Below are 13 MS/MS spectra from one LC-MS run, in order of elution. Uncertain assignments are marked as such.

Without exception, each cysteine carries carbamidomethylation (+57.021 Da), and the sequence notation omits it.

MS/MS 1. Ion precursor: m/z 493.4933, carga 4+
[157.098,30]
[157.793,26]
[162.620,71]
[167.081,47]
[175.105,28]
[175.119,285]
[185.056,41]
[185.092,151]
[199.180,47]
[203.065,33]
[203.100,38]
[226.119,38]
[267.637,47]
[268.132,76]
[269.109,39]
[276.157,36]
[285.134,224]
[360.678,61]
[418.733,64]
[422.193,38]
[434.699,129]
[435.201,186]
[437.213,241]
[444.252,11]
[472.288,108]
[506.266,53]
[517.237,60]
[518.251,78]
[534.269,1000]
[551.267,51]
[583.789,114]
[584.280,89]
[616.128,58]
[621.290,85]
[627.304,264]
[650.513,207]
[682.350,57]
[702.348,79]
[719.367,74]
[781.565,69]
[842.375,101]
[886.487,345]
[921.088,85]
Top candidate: KNVLGHM[+15.9949]QQGGSPSPFDR [0.90]
PTMs: oxidation on M7
Calculated mass: 1969.9428 Da
Precursor error: +0.6 ppm
Intensity explained: 49%
Ions assigned:
ion	m/z
y_4	534.269
y_1	175.119
b_12^2	627.304
y_3	437.213
internal SP	185.092
b_11^2	583.789
y_5	621.290
b_9-NH3^2	518.251
y_4-NH3	517.237
y_4^2	267.637
internal SP-H2O	167.081
b_2-NH3	226.119
internal SP-CO	157.098

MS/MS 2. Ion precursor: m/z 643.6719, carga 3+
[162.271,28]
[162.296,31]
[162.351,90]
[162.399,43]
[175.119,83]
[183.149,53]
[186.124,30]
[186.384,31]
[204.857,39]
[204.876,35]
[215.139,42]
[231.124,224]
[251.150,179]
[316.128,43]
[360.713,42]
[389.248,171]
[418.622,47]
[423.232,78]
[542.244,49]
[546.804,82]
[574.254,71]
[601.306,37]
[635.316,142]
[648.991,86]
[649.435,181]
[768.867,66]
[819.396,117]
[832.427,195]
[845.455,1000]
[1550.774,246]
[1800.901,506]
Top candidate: KHLEINPDHPIMDTLR [0.90]
PTMs: none
Calculated mass: 1927.9938 Da
Precursor error: +0.0 ppm
Intensity explained: 66%
Ions assigned:
ion	m/z
y_7	845.455
y_15	1800.901
y_13	1550.774
y_14^2	832.427
internal HL	251.150
y_3	389.248
y_5	635.316
y_1	175.119
y_7^2	423.232
internal TL	215.139
y_3-H2O^2	186.124

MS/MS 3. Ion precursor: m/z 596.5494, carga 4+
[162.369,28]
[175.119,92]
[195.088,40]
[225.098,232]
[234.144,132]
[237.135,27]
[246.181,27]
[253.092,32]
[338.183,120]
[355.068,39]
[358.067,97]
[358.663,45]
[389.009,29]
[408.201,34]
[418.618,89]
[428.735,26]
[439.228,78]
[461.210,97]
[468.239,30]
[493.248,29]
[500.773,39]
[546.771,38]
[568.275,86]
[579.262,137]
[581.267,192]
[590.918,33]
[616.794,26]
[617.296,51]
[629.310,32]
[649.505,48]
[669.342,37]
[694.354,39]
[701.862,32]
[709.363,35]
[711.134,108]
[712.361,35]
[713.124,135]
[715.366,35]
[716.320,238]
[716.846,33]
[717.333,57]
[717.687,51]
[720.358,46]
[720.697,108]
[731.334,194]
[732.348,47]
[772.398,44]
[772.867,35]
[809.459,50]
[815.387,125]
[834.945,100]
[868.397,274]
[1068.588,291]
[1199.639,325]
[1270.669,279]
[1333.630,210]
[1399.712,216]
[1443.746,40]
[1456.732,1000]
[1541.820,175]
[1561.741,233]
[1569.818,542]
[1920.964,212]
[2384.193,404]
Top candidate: SHLQDLKEVTHNIHYETYR [0.99]
PTMs: none
Calculated mass: 2382.1717 Da
Precursor error: -1.3 ppm
Intensity explained: 30%
Ions assigned:
ion	m/z
b_11-H2O	1270.669
y_6	868.397
y_12	1561.741
b_2	225.098
y_10	1333.630
y_5	731.334
b_5	581.267
b_3	338.183
y_17^3 13C	720.697
y_1	175.119
y_4	568.275
y_3	439.228
y_17^3	720.358
b_6	694.354
y_12-NH3^2	772.867
y_11^2	716.846
b_12^2	701.862
b_12^3	468.239
y_9^2	616.794

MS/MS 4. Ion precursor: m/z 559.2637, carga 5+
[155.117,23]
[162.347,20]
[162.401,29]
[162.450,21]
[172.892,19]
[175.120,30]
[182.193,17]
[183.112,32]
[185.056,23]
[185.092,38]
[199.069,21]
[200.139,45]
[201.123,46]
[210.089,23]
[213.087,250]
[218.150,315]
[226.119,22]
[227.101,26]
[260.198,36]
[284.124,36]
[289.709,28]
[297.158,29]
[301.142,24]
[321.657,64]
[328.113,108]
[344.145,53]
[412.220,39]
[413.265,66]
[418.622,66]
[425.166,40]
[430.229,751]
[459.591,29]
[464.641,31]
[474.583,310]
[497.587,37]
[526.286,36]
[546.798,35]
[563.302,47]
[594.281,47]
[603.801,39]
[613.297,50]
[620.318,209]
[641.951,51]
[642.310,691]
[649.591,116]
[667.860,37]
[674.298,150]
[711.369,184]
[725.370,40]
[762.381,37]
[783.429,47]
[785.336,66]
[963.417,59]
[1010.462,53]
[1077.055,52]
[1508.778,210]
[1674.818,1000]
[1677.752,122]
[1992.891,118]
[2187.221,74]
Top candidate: IDDPDDKKPEDWDKPENIPDPDAK [0.90]
PTMs: none
Calculated mass: 2791.2824 Da
Precursor error: -0.1 ppm
Intensity explained: 38%
Ions assigned:
ion	m/z
y_4	430.229
y_6	642.310
y_2	218.150
internal DDP	328.113
b_13^2	785.336
y_6^2	321.657
b_17-H2O^2	1010.462
b_3	344.145
b_16^3	641.951
a_2	201.123
y_2-H2O	200.139
internal PDPD	425.166
y_11-NH3^2	603.801
y_4-H2O	412.220
internal PDA	284.124

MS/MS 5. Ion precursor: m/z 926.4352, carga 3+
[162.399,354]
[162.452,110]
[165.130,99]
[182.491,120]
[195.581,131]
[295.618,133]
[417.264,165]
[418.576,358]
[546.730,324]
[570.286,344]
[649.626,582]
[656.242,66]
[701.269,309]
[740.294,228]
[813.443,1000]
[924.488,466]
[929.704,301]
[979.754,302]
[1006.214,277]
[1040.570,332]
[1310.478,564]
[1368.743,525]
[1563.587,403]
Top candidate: RDNDMS[+79.9663]PSNNVVSIQVQPTENKPK [0.55] or another sequence or form [0.45]
Ions assigned:
ion	m/z
y_7	813.443
b_11	1310.478
y_12	1368.743
y_8-NH3	924.488
internal PTENK	570.286
y_9	1040.570
b_6-H3PO4	701.269
b_13-NH3^2	740.294

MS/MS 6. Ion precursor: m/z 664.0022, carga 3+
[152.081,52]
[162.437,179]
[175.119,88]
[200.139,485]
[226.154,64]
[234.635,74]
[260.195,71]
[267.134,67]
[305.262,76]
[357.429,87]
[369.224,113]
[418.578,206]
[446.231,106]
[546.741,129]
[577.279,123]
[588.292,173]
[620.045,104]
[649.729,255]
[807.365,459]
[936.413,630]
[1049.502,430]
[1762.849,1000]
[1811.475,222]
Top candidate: NIKEAQEKLETEMEAAR [0.90]
PTMs: none
Calculated mass: 1988.9837 Da
Precursor error: +0.5 ppm
Intensity explained: 67%
Ions assigned:
ion	m/z
y_15	1762.849
y_8	936.413
a_2	200.139
y_7	807.365
y_9	1049.502
y_15^3	588.292
y_5	577.279
y_4	446.231
y_1	175.119

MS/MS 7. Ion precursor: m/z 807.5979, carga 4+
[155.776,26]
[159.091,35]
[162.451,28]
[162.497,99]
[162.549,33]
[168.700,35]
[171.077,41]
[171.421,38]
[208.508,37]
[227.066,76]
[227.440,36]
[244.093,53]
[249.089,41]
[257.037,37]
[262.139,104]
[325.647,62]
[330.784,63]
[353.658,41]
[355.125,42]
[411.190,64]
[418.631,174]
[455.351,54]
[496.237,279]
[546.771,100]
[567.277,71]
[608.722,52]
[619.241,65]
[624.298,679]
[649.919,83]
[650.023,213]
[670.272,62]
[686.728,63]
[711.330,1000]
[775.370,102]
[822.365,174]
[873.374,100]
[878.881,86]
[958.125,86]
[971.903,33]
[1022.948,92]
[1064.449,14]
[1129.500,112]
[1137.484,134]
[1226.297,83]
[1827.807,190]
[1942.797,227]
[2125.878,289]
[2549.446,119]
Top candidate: M[+15.9949]TVAHMWFDNQIHEADTTEDQSGASFDK [0.85] or MTVAHM[+15.9949]WFDNQIHEADTTEDQSGASFDK [0.05]
PTMs: oxidation on M1
Calculated mass: 3226.3608 Da
Precursor error: +0.5 ppm
Intensity explained: 53%
Ions assigned (best match):
ion	m/z
y_7	711.330
y_6	624.298
y_4	496.237
b_15	1827.807
y_8-NH3	822.365
b_19^2	1137.484
y_2	262.139
b_7	873.374
b_14^2	878.881
y_5	567.277
y_8-H2O^2	411.190
internal DQ	244.093
b_2	249.089
immonium W	159.091
b_18-NH3^2	1064.449

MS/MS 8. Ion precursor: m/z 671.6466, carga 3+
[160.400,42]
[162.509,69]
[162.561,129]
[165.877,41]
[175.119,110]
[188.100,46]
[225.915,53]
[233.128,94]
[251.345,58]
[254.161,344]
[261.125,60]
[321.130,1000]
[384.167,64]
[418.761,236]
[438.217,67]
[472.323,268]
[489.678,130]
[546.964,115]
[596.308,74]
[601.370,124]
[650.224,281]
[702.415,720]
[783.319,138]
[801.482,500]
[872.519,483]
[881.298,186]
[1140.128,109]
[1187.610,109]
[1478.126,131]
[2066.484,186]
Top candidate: RPS[+79.9663]ANCDPYAVTEALIR [0.99]
PTMs: phosphorylation on S3
Calculated mass: 2011.9187 Da
Precursor error: -0.4 ppm
Intensity explained: 53%
Ions assigned:
ion	m/z
y_6	702.415
y_7	801.482
y_8	872.519
b_2	254.161
y_4	472.323
b_7	881.298
b_7-H3PO4	783.319
b_8^2	489.678
y_5	601.370
y_1	175.119
internal PY-CO	233.128
internal PY	261.125

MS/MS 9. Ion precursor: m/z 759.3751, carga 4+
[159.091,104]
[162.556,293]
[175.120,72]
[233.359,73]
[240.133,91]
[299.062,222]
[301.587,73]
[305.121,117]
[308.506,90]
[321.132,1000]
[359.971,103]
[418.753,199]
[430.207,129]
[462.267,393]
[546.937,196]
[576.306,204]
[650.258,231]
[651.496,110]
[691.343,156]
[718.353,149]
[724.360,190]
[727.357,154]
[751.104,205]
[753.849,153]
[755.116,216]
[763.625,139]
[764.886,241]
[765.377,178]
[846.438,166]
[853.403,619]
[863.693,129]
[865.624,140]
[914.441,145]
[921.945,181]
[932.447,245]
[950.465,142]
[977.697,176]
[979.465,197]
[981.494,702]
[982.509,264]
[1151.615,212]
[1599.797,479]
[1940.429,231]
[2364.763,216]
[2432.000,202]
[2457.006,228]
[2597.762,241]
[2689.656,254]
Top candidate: KLLEAHEEQNNEAFTEAVKEFDSISR [0.90]
PTMs: none
Calculated mass: 3033.4680 Da
Precursor error: +1.1 ppm
Intensity explained: 36%
Ions assigned:
ion	m/z
y_8	981.494
y_7	853.403
y_14	1599.797
y_4	462.267
y_13^2	764.886
precursor-NH3^4	755.116
y_10	1151.615
y_10^2	576.306
y_6	724.360
y_16^2	921.945
y_12^2	691.343
b_12^2	718.353
y_1	175.120

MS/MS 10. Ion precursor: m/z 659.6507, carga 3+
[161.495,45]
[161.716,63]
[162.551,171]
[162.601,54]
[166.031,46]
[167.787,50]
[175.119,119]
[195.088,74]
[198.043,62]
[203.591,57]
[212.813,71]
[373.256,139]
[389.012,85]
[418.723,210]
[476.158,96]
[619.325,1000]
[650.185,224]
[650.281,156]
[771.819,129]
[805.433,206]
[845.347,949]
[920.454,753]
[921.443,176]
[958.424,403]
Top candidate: GHYTEGAELVDSVMDVVR [0.90]
PTMs: none
Calculated mass: 1975.9309 Da
Precursor error: -0.3 ppm
Intensity explained: 68%
Ions assigned:
ion	m/z
y_5	619.325
b_8	845.347
y_8	920.454
b_9	958.424
y_7	805.433
y_3	373.256
y_1	175.119
b_2	195.088

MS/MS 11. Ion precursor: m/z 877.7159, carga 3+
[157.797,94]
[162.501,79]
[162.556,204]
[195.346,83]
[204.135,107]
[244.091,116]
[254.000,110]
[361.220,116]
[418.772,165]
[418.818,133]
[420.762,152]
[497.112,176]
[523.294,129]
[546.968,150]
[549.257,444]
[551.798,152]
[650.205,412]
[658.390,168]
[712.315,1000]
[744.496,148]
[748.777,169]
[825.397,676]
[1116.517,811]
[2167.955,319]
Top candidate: NENSSENYTTDFIYQLYSEEGK [0.90]
PTMs: none
Calculated mass: 2630.1296 Da
Precursor error: -1.4 ppm
Intensity explained: 52%
Ions assigned:
ion	m/z
y_6	712.315
y_9	1116.517
y_7	825.397
y_5	549.257
b_2	244.091
y_2	204.135

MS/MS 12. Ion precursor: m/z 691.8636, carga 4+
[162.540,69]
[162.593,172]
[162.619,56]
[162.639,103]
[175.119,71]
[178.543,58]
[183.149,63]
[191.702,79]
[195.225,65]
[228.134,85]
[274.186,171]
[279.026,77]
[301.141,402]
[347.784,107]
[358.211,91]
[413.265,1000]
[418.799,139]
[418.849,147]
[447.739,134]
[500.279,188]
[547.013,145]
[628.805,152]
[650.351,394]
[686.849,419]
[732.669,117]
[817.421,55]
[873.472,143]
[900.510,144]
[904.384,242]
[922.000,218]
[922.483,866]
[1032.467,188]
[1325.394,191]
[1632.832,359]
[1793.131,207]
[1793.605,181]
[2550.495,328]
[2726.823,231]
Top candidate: DNTVEHLLPLFLVQLKDECPEVR [0.90]
PTMs: only the fixed ones
Calculated mass: 2763.4266 Da
Precursor error: -0.5 ppm
Intensity explained: 29%
Ions assigned:
ion	m/z
y_11^2	686.849
y_13	1632.832
y_7	904.384
y_15^2	922.000
y_4	500.279
y_8	1032.467
y_2	274.186
y_10-NH3^2	628.805
y_14^2	873.472
internal PLF	358.211
y_1	175.119

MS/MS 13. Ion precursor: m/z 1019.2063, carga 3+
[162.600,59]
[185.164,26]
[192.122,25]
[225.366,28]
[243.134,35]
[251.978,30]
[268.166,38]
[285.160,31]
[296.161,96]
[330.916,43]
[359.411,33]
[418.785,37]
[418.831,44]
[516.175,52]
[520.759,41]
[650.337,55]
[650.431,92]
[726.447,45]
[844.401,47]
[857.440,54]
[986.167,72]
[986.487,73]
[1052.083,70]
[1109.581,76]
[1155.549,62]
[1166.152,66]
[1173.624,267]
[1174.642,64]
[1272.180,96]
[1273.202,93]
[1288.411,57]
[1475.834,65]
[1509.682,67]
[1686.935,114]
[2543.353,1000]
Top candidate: ELAAQPDIDGFLVGGASLKPEFVDIINAR [0.90]
PTMs: none
Calculated mass: 3054.6026 Da
Precursor error: -1.8 ppm
Intensity explained: 55%
Ions assigned:
ion	m/z
y_24	2543.353
y_10	1173.624
y_16	1686.935
y_24^2	1272.180
b_3-H2O	296.161
y_20^2	1052.083
y_22^2	1166.152
b_2	243.134

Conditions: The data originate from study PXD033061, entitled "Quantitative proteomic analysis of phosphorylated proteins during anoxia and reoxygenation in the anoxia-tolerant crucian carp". The specimen is from Carassius carassius. The study asks how protein phosphorylation in the brain and liver of the anoxia-tolerant crucian carp changes during anoxia and reoxygenation. Fish were kept 5 days in normoxia, 5 days in anoxia, or 5 days in anoxia followed by 1 day of reoxygenation, and phosphopeptides were quantified label-free. This deposit holds only brain runs. Sample conditions: material: brain; extract: phosphopeptides (TiO2 enrichment). The digestion used trypsin. Run on Q Exactive.